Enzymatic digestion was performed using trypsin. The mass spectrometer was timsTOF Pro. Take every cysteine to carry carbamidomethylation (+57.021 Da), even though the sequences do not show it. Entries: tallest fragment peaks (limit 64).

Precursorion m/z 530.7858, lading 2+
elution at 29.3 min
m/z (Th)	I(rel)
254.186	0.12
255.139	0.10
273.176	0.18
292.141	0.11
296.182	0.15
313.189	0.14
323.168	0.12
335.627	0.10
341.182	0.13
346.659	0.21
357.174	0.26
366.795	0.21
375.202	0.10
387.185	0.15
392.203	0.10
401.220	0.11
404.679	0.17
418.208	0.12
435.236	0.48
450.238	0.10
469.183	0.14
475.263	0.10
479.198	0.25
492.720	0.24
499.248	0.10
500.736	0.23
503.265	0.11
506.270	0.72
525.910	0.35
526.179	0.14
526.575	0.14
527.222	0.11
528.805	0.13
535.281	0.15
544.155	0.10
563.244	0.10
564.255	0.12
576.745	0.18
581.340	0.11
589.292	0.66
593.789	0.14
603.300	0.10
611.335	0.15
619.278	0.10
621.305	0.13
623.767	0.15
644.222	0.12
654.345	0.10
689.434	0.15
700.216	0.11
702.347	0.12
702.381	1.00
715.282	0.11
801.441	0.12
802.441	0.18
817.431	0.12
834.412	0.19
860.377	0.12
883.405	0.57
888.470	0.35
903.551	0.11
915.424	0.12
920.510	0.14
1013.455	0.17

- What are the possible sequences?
  #1 ATSVLDVAER (0.99)

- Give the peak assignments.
  y3 +AER (375.202), y5 +DV (589.292), y6 +L (702.381), y7 +V (801.441), y7^2 (401.220), y8 +S (888.470), b4-18 (341.182)

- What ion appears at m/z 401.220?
  m/z 401.220 corresponds to y7^2, i.e. the last 7 residues (VLDVAER), charge 2+.

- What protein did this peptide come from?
  Two-component response regulator (CCNA_00297, A0A0H3C5L0), residues 158 to 167.

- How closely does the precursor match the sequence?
  By calculation the m/z is 530.7853, which means an error of +1.0 ppm.